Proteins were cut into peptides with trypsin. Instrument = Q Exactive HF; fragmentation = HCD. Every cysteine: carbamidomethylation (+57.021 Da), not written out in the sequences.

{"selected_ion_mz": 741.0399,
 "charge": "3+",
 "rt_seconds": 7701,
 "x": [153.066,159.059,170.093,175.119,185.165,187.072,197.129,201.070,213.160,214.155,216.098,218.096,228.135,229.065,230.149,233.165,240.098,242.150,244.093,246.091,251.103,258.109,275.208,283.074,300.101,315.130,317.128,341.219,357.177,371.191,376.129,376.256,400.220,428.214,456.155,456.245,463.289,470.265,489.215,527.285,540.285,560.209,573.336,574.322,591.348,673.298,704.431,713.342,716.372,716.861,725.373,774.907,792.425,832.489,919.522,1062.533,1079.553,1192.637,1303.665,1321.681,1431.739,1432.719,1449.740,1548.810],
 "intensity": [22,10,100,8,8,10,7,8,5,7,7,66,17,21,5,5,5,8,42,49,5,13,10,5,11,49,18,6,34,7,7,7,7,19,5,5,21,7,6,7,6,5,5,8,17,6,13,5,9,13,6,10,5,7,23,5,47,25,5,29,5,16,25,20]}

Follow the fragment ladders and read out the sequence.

Precursor at m/z 741.0399 and 3+, hence neutral mass 2220.098 Da.

Start at 19.018 (water plus a proton) and follow the y series from the C-terminus:
y2 275.208: +256.190 = maybe K + K
y3 376.256: +101.048 = T
y4 463.289: +87.033 = S
y5 591.348: +128.059 = Q
y6 704.431: +113.083 = L/I
y7 832.489: +128.058 = Q
y8 919.522: +87.033 = S
y9 1079.553: +160.031 = C(+57.02)
y10 1192.637: +113.084 = L/I
y11 1321.681: +129.044 = E
y12 1449.740: +128.059 = Q
y13 1548.810: +99.070 = V
From the end of the y ladder to the whole peptide (MH+): 672.30 = residues left unassigned

From a start of one proton (1.007), the b ions read from the N-terminal end:
b2 246.091: +245.084 = a gap, perhaps M + N
b3 317.128: +71.037 = A
b5 560.209: +243.081 = a gap, perhaps D + Q, or E + N, or G + W
b6 673.298: +113.089 = L/I

From these steps alone: {245.084}A{243.081}LVQELCSQLQST{256.190}. L = Leu or Ile.

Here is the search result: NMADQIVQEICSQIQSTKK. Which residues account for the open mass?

245.084: NM, 245.083 by calculation
243.081: DQ, 243.086 by calculation
256.190: KK, 256.190 by calculation
Calculated mass 2220.088 Da; observed 2220.098 Da.

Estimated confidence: near certain
Fragment ions: [(185.165, "int. IV-CO"), (187.072, "int. AD"), (213.160, "int. IV"), (214.155, "int. QI-CO"), (216.098, "int. SQ"), (218.096, "a2"), (228.135, "int. VQ"), (229.065, "b2-NH3"), (230.149, "int. TK"), (240.098, "int. QE-H2O"), (242.150, "int. QI"), (244.093, "int. DQ"), (246.091, "b2"), (258.109, "int. QE"), (275.208, "y2"), (300.101, "b3-NH3"), (315.130, "int. ADQ"), (317.128, "b3"), (341.219, "int. QIV"), (357.177, "int. DQI"), (371.191, "int. QEI"), (376.129, "int. CSQ"), (376.256, "y3"), (428.214, "int. ADQI"), (456.245, "int. DQIV"), (463.289, "y4"), (470.265, "int. IVQE"), (489.215, "int. ICSQ"), (540.285, "y9++"), (560.209, "b5"), (573.336, "y5-H2O"), (574.322, "y5-NH3"), (591.348, "y5"), (673.298, "b6"), (704.431, "y6"), (716.372, "y12-H2O++"), (716.861, "y12-NH3++"), (725.373, "y12++"), (774.907, "y13++"), (832.489, "y7"), (919.522, "y8"), (1062.533, "y9-NH3"), (1079.553, "y9"), (1192.637, "y10"), (1303.665, "y11-H2O"), (1321.681, "y11"), (1431.739, "y12-H2O"), (1432.719, "y12-NH3"), (1449.740, "y12"), (1548.810, "y13")]